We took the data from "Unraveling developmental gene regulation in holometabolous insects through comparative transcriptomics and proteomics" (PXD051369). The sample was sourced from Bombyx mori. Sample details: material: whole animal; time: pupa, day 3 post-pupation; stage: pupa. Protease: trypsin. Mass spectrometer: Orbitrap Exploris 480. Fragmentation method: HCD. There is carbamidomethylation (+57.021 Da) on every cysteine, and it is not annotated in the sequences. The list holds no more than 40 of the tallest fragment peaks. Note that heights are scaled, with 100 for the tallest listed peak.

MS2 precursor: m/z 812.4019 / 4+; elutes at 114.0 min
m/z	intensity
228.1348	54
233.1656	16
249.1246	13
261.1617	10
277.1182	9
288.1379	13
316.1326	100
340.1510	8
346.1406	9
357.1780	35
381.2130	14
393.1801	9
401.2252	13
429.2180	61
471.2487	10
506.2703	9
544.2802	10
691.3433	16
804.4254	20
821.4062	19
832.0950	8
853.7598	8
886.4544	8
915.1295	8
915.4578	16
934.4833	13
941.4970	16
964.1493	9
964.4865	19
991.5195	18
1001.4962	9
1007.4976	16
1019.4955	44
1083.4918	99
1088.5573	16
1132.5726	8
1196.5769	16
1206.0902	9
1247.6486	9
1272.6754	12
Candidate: NLEFSVFYDKM[Oxidation]RDEAIALFHLFYYAK
Assignment confidence: 0.90
Not ruled out: -
Mods: oxidation on M11; Elemental formula: C155H220N34O41S; Calculated mass: 3245.5896 Da; Explained intensity: 36%; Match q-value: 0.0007; Protein match: Arylphorin (733005, Q1HPP4); Location: 94-119; Precursor neutral mass: 3245.578 Da; Stretches of unproven order: N1-L2, S5-I16, Y24-K26
Labelled peaks: 228.1348 b2, 357.1780 b3, 804.4254 y6, 964.4865 y23^3+ iso1, 941.4970 y7, 915.4578 y22^3+ iso1, 1196.5769 y19-H2O^2+, 691.3433 y5, 1088.5573 y8, 381.2130 y3, 401.2252 y9^3+, 1272.6754 y10, 544.2802 y4, 471.2487 y7^2+, 964.1493 y23^3+, 915.1295 y22^3+, 340.1510 b3-NH3